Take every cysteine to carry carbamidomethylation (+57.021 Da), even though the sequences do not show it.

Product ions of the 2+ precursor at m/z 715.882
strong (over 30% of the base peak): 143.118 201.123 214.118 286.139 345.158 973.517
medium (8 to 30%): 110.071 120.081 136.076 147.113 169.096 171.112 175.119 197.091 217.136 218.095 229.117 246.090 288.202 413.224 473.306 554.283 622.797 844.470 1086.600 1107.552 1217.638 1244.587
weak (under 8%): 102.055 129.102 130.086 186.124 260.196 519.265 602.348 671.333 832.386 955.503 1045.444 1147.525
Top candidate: VNMIEELENVLK (secure)
Theoretical neutral mass: 1429.7487 Da; Explained intensity: 48%; Backbone bonds with an ion: 8 of 11; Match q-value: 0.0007; Measured neutral mass: 1429.749 Da; Order not shown by the fragments: V1-N2, E6-L7, N9-V10
Peak identities: 102.055 imm E; 129.102 y1-H2O; 130.086 y1-NH3; 147.113 y1; 186.124 a2; 197.091 b2-NH3; 214.118 b2; 218.095 int NM-CO; 246.090 int NM; 260.196 y2; 345.158 b3; 473.306 y4; 602.348 y5; 844.470 y7; 955.503 y8-H2O; 973.517 y8; 1086.600 y9; 1217.638 y10

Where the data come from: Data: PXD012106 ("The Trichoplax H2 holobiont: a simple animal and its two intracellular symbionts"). The sample material stems from Trichoplax sp. H2. Recorded for this sample: material: whole animals. The digesting enzyme was trypsin. Spectra from Q Exactive, fragmentation method HCD.